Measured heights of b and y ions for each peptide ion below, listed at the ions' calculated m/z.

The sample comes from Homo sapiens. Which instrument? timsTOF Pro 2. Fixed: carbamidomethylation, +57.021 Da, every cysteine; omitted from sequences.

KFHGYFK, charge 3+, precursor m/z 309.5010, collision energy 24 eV
276.171: 100 [b2]
294.181: 58 [y2]
399.700: 94 [y6++]
457.245: 98 [y3]
470.251: 68 [b4]
514.266: 50 [y4]
633.314: 69 [b5]
651.325: 47 [y5]
798.393: 65 [y6]

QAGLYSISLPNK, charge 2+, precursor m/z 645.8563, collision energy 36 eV
261.156: 28 [y2]
358.208: 81 [y3]
370.208: 46 [b4]
471.293: 58 [y4]
533.272: 46 [b5]
558.325: 48 [y5]
620.304: 39 [b6]
671.409: 70 [y6]
758.441: 100 [y7]
820.420: 58 [b8]
921.504: 96 [y8]
933.504: 5 [b9]
1034.588: 37 [y9]
1091.609: 50 [y10]
1162.647: 30 [y11]

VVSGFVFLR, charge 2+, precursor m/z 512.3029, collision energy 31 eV
435.271: 14 [y3]
534.340: 12 [y4]
589.334: 9 [b6]
681.408: 8 [y5]
736.403: 10 [b7]
738.430: 13 [y6]
825.462: 100 [y7]
924.530: 15 [y8]

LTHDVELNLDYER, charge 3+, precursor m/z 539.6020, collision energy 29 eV
304.162: 32 [y2]
348.172: 21 [y5++]
352.198: 17 [b3]
404.714: 21 [b7++]
405.193: 27 [y6++]
467.225: 16 [y3]
566.293: 48 [b5]
582.252: 100 [y4]
633.304: 20 [y10++]
695.336: 20 [y5]
808.420: 21 [b7]
809.379: 38 [y6]
922.463: 12 [y7]

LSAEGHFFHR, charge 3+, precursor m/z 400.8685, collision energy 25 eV
312.178: 36 [y2]
371.680: 2 [b7++]
372.190: 29 [y5++]
400.701: 30 [y6++]
401.203: 29 [b4]
459.246: 27 [y3]
465.222: 25 [y7++]
500.741: 59 [y8++]
544.257: 42 [y9++]
606.315: 100 [y4]
743.374: 35 [y5]
800.395: 51 [y6]
929.438: 27 [y7]
1000.475: 14 [y8]

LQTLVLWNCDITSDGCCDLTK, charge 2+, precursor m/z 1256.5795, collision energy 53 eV
343.198: 53 [b3]
361.245: 100 [y3]
476.271: 85 [y4]
555.350: 92 [b5]
668.434: 73 [b6]
796.333: 66 [y6]
853.354: 46 [y7]
854.513: 10 [b7]
968.556: 46 [b8]
1055.413: 41 [y9]
1128.587: 55 [b9]
1658.646: 43 [y14]

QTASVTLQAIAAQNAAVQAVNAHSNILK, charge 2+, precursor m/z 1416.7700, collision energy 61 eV
711.415: 48 [y6]
782.452: 31 [y7]
829.441: 100 [b8]
896.495: 47 [y8]
995.563: 63 [y9]
1013.563: 68 [b10]
1293.727: 72 [y12]
1364.765: 52 [y13]

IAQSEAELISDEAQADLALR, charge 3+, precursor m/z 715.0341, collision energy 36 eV
288.203: 31 [y2]
313.187: 26 [b3]
359.240: 22 [y3]
393.727: 29 [y7++]
400.219: 14 [b4]
472.324: 37 [y4]
529.262: 30 [b5]
587.351: 65 [y5]
594.796: 19 [y11++]
600.299: 23 [b6]
651.338: 24 [y12++]
658.388: 100 [y6]
707.880: 29 [y13++]
729.341: 50 [b7]
786.447: 44 [y7]
842.425: 38 [b8]
857.484: 52 [y8]
955.509: 16 [b9]
979.987: 11 [y18++]
986.527: 30 [y9]
1042.542: 5 [b10]
1101.553: 38 [y10]
1157.568: 20 [b11]
1188.585: 21 [y11]
1286.611: 18 [b12]
1301.670: 10 [y12]
1414.754: 11 [y13]

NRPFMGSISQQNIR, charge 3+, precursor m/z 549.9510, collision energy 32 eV
271.151: 20 [b2]
373.201: 57 [y6++]
402.246: 35 [y3]
501.770: 48 [y9++]
515.273: 50 [b4]
530.305: 45 [y4]
646.313: 32 [b5]
658.363: 73 [y5]
703.334: 57 [b6]
745.395: 100 [y6]
790.366: 43 [b7]
858.479: 37 [y7]
903.451: 36 [b8]
990.483: 65 [b9]
1002.533: 24 [y9]

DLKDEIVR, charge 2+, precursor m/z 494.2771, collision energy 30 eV
357.213: 65 [b3]
387.271: 100 [y3]
472.240: 73 [b4]
516.314: 72 [y4]
601.283: 62 [b5]
631.341: 20 [y5]
759.436: 38 [y6]
813.435: 8 [b7]

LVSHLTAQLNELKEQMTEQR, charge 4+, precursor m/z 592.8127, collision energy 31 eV
303.178: 27 [y2]
432.220: 26 [y3]
437.251: 44 [b4]
533.268: 46 [y4]
581.798: 100 [y9++]
651.382: 42 [b6]
664.308: 25 [y5]
703.341: 44 [y11++]
722.420: 47 [b7]
759.883: 58 [y12++]
792.367: 5 [y6]
823.912: 38 [y13++]
850.478: 36 [b8]
909.954: 39 [y15++]
921.409: 45 [y7]
966.496: 38 [y16++]
1033.533: 41 [b18++]
1049.504: 42 [y8]

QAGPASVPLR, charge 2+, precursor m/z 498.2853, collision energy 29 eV
288.203: 25 [y2]
385.256: 48 [y3]
425.214: 25 [b5]
484.324: 76 [y4]
512.246: 23 [b6]
571.356: 100 [y5]
642.393: 58 [y6]
739.446: 38 [y7]
796.468: 40 [y8]
867.505: 26 [y9]

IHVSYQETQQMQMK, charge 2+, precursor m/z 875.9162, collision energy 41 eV
350.219: 69 [b3]
406.212: 100 [y3]
537.252: 87 [y4]
600.314: 51 [b5]
665.311: 42 [y5]

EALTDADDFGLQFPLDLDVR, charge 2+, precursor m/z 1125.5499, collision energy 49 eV
274.187: 67 [y2]
389.214: 40 [y3]
415.219: 68 [b4]
502.298: 35 [y4]
601.283: 31 [b6]
617.325: 31 [y5]
716.310: 33 [b7]
827.462: 100 [y7]
831.337: 65 [b8]
974.531: 55 [y8]
978.405: 35 [b9]
1035.427: 39 [b10]
1102.589: 41 [y9]
1148.511: 80 [b11]
1272.695: 32 [y11]
1276.569: 34 [b12]
1419.763: 39 [y12]
1423.638: 48 [b13]